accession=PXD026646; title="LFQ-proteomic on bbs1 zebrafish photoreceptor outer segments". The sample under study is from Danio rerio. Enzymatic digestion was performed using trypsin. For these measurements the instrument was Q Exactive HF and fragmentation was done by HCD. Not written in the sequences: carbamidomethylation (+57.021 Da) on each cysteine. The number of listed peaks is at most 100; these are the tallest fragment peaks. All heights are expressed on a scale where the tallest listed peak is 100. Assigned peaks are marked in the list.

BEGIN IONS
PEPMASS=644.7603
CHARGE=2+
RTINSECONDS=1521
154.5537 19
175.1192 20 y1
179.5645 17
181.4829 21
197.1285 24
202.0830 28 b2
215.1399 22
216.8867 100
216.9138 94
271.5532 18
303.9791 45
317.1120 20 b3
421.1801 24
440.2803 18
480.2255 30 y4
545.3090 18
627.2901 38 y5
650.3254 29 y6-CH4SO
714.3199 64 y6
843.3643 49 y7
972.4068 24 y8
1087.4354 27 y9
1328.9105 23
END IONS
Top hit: SNDEESFAM(ox)SR [0.99]
Modifications: oxidation on M9 | Calculated monoisotopic mass: 1287.5037 Da | Precursor error: +1.8 ppm | Bonds covered: 7 of 10 | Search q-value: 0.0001 | Residues whose order the peaks leave open: S1-N2, A8-S10